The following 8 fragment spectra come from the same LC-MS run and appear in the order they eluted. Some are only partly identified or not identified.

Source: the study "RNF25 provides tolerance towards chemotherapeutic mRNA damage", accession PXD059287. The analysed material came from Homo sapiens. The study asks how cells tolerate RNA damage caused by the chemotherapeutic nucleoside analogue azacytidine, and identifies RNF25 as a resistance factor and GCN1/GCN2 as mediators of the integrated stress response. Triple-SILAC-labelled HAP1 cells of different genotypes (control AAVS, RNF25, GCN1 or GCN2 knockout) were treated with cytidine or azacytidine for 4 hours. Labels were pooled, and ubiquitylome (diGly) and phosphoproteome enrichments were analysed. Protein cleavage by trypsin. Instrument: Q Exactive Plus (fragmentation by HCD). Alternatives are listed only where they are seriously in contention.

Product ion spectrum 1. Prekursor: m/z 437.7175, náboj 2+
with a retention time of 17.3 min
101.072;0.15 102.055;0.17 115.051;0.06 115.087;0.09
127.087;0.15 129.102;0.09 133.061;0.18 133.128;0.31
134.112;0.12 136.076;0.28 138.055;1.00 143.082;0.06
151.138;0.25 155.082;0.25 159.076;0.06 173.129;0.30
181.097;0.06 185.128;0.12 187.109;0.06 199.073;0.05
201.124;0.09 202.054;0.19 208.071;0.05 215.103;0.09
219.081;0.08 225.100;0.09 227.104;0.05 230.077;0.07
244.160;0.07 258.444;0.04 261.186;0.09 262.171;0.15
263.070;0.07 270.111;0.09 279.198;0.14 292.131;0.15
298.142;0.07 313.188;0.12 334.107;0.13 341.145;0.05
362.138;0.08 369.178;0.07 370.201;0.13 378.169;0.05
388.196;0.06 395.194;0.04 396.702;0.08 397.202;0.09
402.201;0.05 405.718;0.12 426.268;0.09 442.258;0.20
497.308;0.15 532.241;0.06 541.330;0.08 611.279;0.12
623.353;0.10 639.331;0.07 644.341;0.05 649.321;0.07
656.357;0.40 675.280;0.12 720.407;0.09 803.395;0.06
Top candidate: AM[Oxidation]DVYQK[Label:2H(4)], probability 0.99
Matched intensity: 42%; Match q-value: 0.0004; From protein: Stress-induced-phosphoprotein 1 (STIP1, P31948)
Assignments: imm. Q at 101.072, y1-H2O+ at 133.128, y1-NH3+ at 134.112, imm. Y at 136.076, y1+ at 151.138, b2-CH4SO+ at 155.082, b2+ at 219.081, y2-H2O+ at 261.186, y2-NH3+ at 262.171, b3-CH4SO+ at 270.111, y2+ at 279.198, b3+ at 334.107, int. M[Oxidation]DV at 362.138, b4-CH4SO+ at 369.178, y6-CH4SO++ at 370.201, int. DVY at 378.169, y6++ at 402.201, prec-CH4SO++ at 405.718, y3+ at 442.258, b5-CH4SO+ at 532.241, y4+ at 541.330, y5-NH3+ at 639.331, y5+ at 656.357, y6+ at 803.395

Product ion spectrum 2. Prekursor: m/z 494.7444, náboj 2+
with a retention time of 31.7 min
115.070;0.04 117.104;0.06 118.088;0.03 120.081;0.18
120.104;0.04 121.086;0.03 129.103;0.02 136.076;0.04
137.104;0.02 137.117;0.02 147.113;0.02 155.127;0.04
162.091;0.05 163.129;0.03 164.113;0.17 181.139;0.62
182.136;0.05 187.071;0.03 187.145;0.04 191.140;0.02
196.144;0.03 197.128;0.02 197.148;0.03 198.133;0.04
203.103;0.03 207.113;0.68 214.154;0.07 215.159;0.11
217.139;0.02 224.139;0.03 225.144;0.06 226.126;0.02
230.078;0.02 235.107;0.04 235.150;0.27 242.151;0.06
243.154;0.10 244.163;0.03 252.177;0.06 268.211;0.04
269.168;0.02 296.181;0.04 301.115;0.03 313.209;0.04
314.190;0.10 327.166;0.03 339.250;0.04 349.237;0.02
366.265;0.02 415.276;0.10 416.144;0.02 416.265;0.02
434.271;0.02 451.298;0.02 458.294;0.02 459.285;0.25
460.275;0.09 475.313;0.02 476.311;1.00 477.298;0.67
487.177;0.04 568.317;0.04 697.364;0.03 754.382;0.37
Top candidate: SFGENDALK[Label:13C(6)15N(2)], probability 0.75 or none of these, probability 0.25
Assignments: imm. F at 120.081, imm. F isotope at 121.086, y1-H2O+ at 137.117, y1+ at 155.127, a2+ at 207.113, b2+ at 235.107, y2+ at 268.211, int. GEN at 301.115, y3+ at 339.250, int. GEND at 416.144, y5+ at 568.317, y6+ at 697.364, y7+ at 754.382

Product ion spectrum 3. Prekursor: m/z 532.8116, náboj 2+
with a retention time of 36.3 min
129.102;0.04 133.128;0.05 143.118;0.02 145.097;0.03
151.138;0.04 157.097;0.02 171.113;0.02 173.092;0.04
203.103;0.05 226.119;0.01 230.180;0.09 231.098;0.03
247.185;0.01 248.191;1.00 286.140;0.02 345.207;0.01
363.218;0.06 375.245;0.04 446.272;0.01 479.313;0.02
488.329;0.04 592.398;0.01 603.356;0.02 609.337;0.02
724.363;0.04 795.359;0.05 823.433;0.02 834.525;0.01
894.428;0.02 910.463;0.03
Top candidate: TEELIVQTK[Label:2H(4)], probability 0.85 or none of these, probability 0.15
Matched intensity: 14%; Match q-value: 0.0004; From protein: Neurolysin, mitochondrial (NLN, Q9BYT8)
Assignments: y1-H2O+ at 133.128, y1+ at 151.138, a2+ at 203.103, b2+ at 231.098, y3-NH3+ at 363.218, y4+ at 479.313, y5+ at 592.398, y7+ at 834.525

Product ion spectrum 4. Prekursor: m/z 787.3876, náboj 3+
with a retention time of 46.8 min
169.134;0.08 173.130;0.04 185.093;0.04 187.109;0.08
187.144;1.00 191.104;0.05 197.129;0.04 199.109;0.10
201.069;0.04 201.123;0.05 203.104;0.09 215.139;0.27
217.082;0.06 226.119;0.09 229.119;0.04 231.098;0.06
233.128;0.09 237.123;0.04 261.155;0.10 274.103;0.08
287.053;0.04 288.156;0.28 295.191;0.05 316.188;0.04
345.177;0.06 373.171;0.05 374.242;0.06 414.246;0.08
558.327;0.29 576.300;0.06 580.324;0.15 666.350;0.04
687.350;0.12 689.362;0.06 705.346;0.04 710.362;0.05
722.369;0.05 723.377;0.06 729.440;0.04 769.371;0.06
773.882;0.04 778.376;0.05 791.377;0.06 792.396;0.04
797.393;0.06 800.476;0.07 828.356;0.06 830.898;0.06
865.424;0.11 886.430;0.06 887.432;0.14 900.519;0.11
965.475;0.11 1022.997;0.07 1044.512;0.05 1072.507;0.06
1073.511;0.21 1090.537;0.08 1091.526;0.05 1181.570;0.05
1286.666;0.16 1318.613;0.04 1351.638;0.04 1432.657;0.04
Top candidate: TLTDGVLDINHEQENTPSTSGK[Label:2H(4)], probability 0.90
Matched intensity: 47%; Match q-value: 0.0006; From protein: Liprin-alpha-1 (PPFIA1, Q13136)
Assignments: int. PS at 185.093, a2+ at 187.144, b2-H2O+ at 197.129, int. TP at 199.109, int. LD-CO at 201.123, b2+ at 215.139, int. TD at 217.082, int. LD at 229.119, int. TDG at 274.103, y3+ at 295.191, b3+ at 316.188, int. TDGV at 373.171, y6+ at 580.324, y8-NH3+ at 778.376, b8-H2O+ at 797.393, y15++ at 830.898, y16++ at 887.432, y18++ at 965.475, y19++ at 1022.997, y20++ at 1073.511, y11+ at 1181.570, y12+ at 1318.613, y13+ at 1432.657

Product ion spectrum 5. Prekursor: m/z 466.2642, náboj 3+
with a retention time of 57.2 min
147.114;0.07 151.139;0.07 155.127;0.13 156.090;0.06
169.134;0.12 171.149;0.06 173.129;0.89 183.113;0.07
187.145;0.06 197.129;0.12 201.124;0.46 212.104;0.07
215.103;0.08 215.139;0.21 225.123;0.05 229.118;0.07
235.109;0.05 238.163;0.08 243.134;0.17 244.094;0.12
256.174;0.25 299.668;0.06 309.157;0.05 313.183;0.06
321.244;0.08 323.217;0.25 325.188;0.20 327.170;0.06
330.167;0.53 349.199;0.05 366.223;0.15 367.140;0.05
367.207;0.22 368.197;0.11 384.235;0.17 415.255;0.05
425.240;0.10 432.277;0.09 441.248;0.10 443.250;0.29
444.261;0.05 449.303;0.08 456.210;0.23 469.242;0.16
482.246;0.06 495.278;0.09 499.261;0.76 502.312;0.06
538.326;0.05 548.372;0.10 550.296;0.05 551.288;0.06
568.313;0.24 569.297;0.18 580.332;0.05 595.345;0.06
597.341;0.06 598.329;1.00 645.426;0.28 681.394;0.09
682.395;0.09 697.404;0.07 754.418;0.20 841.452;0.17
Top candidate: TVELLSGVVDQTK[Label:13C(6)15N(2)], probability 0.99
Matched intensity: 63%; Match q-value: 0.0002; From protein: Electrogenic aspartate/glutamate antiporter SLC25A13, mitochondrial (SLC25A13, Q9UJS0)
Assignments: y1+ at 155.127, a2+ at 173.129, b2-H2O+ at 183.113, b2+ at 201.124, int. VD at 215.103, int. EL-CO at 215.139, int. EL-H2O at 225.123, int. VE at 229.118, y2-H2O+ at 238.163, int. EL at 243.134, int. DQ at 244.094, y2+ at 256.174, y5++ at 299.668, b3+ at 330.167, y6++ at 349.199, y3-H2O+ at 366.223, y3-NH3+ at 367.207, y3+ at 384.235, a4+ at 415.255, b4-H2O+ at 425.240, b4+ at 443.250, y4+ at 499.261, b5-H2O+ at 538.326, y5+ at 598.329, y6+ at 697.404, y7+ at 754.418, y8+ at 841.452

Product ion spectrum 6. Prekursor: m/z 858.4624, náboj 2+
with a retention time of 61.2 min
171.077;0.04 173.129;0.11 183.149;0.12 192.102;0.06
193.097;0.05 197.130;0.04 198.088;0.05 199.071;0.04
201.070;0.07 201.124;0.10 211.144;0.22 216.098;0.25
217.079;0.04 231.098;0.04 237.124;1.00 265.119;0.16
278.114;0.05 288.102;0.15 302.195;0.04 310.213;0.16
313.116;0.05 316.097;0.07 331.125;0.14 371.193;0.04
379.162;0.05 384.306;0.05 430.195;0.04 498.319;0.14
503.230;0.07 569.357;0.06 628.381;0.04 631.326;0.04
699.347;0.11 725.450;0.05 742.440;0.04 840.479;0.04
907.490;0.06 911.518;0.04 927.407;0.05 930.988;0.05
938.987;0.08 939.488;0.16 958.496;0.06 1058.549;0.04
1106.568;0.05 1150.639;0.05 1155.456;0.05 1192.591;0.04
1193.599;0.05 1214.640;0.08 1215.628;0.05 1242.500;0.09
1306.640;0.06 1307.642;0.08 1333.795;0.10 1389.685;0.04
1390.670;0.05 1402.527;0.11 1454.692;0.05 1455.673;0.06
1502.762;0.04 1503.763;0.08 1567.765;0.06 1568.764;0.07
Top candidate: TVTSLGVM[Oxidation]ADGVAPVFK[Label:13C(6)15N(2)], probability 0.90
Matched intensity: 14%; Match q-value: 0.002; From protein: WW domain-binding protein 4 (WBP4, O75554)
Assignments: a2+ at 173.129, b2+ at 201.124, y2+ at 302.195, b4-H2O+ at 371.193, y4+ at 498.319, y5+ at 569.357, y7+ at 725.450, y8+ at 840.479, y9+ at 911.518, y10+ at 1058.549, y12-CH4SO+ at 1150.639, y12+ at 1214.640

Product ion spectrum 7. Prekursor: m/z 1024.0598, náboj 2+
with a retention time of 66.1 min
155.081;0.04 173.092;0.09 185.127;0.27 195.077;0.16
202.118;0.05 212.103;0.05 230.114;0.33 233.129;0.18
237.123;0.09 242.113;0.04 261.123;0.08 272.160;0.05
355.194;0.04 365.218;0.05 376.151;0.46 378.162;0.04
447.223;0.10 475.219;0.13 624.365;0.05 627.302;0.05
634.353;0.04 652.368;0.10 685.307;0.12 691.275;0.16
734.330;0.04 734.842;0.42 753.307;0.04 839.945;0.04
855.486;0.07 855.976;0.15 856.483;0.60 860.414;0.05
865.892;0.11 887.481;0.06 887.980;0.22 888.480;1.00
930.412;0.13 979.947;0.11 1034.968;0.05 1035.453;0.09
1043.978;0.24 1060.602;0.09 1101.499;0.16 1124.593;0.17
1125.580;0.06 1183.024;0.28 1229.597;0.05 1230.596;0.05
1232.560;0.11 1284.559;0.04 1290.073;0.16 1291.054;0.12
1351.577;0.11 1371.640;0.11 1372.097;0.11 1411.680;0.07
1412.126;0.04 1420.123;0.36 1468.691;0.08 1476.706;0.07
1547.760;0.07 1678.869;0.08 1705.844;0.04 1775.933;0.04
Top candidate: TAVPPGLSSLPLTSVGNTGM[Oxidation]K[Label:2H(4)], probability 0.50 or none of these, probability 0.50
Assignments: b2-H2O+ at 155.081, b2+ at 173.092, b3+ at 272.160, y3+ at 355.194, y6+ at 627.302, y17++ at 839.945, y18-CH4SO++ at 856.483, y18++ at 888.480, y11+ at 1124.593, y17+ at 1678.869, y18+ at 1775.933

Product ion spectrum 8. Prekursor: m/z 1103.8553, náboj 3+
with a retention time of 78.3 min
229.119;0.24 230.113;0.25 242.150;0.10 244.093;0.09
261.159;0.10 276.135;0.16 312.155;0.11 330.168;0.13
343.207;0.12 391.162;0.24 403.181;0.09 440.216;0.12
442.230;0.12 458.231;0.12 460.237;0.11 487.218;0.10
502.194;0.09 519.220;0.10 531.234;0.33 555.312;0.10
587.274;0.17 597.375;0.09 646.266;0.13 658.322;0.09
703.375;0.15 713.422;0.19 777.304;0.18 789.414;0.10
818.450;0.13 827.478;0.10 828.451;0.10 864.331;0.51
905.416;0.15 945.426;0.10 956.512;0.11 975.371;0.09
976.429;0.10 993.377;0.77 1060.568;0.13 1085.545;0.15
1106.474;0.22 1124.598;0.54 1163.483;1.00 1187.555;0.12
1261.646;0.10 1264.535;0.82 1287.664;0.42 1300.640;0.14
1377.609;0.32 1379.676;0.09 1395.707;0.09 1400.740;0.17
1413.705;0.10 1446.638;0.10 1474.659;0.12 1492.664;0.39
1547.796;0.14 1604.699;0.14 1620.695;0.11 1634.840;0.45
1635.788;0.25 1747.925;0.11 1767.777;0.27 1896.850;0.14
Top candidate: DLTQEQTEK[+114.0429]LLQFQDLTGIESMDQC[+125.0477]R isolated at M+1, probability 0.90
From protein: FAS-associated factor 2 (FAF2, Q96CS3)
Assignments: b2+ at 229.119, int. TQ at 230.113, int. LQ at 242.150, int. QD at 244.093, int. QF at 276.135, b3-H2O+ at 312.155, b3+ at 330.168, int. FQD at 391.162, y2+ at 403.181, b4-H2O+ at 440.216, b4+ at 458.231, int. TQEQ at 487.218, int. QFQD at 519.220, y3+ at 531.234, b5+ at 587.274, int. K[+114.0429]LLQ at 597.375, y4+ at 646.266, y5+ at 777.304, y6+ at 864.331, b8+ at 945.426, y7-H2O+ at 975.371, y7+ at 993.377, y8+ at 1106.474, y9+ at 1163.483, b9+ at 1187.555, y10+ at 1264.535, b10+ at 1300.640, y11+ at 1377.609, b11-H2O+ at 1395.707, b11+ at 1413.705, y12-H2O+ at 1474.659, y12+ at 1492.664, y13+ at 1620.695, y14+ at 1767.777